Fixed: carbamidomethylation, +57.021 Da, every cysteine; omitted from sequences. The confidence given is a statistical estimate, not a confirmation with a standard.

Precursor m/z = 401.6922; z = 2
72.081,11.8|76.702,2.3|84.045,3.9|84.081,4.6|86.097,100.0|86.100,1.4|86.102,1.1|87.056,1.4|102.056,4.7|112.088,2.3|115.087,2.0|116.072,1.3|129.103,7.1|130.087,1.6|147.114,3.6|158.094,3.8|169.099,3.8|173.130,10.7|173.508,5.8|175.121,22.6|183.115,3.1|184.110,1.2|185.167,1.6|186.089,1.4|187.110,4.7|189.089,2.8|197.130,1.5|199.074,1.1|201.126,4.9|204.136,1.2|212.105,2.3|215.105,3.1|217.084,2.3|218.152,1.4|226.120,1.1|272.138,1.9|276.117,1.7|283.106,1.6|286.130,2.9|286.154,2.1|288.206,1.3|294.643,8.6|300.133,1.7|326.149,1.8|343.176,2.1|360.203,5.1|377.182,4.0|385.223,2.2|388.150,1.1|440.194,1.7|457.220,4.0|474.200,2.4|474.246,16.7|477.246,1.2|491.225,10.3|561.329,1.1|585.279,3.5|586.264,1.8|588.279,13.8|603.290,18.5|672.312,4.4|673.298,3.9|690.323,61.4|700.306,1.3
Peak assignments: 72.081 is immonium V, 87.056 is immonium N, 112.088 is immonium R-17, 158.094 is y1-17, 175.121 is y1, 187.110 is a2, 215.105 is b2, 272.138 is y2-18, 286.130 is y5-17^2, 294.643 is y5^2, 377.182 is y3, 474.200 is y4-17, 491.225 is y4, 588.279 is y5
Plausible peptides:
1. VDPNSDR (0.98)
Modifications: none; Formula: C31H51N11O14; From protein: Homocitrate dehydratase, mitochondrial (ACO2, P39533); Location: 562-568; Residues the ladder does not order: V1-D2, S5-D6

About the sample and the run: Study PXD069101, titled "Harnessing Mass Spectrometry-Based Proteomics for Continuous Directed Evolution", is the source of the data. The sample derives from Saccharomyces cerevisiae. Protein cleavage by trypsin. The method of fragmentation was HCD.